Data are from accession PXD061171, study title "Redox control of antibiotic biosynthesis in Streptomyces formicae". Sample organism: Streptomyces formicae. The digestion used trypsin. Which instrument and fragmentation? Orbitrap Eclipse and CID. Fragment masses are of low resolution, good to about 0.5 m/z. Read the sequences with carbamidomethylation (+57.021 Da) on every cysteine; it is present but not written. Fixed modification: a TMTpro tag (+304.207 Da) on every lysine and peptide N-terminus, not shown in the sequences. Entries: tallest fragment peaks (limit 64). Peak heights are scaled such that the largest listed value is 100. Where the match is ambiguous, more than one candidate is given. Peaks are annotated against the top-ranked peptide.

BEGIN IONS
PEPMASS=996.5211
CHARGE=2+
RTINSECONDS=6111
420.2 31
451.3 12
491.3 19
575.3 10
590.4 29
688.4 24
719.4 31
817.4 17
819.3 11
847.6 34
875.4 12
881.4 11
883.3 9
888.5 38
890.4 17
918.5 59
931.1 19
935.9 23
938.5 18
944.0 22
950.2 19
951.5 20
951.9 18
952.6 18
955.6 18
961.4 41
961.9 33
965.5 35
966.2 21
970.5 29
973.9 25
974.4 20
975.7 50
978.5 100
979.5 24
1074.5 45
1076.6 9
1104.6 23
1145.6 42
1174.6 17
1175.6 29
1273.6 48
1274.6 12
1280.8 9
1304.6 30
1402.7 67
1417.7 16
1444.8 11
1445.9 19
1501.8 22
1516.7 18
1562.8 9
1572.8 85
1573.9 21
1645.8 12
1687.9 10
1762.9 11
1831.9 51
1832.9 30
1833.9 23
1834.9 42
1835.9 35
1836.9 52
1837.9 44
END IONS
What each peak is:
575.3 y5
688.4 y6
817.4 y7
888.5 y8
1074.5 y9
1145.6 y10
1273.6 y11
1402.7 y12
1501.8 y13
1572.8 y14
420.2 b1
491.3 b2
590.4 b3
719.4 b4
847.6 b5
918.5 b6
1104.6 b7
1175.6 b8
1304.6 b9
1417.7 b10
1516.7 b11
1645.8 b12
890.4 a6
1274.6 y11 M+1
1573.9 y14 M+1
Candidate peptides: {"DAVEQAWAELVETAR": "99%"}
Modifications: only the fixed ones | Calculated monoisotopic mass: 1991.0285 Da | Mass error: -0.4 ppm | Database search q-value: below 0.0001 | From protein: Ribulose-5-phosphate 4-epimerase-related epimerase and aldolase (KY5_1763c, A0A291Q4W4) | Protein positions: 22-36 | Species: Streptomyces formicae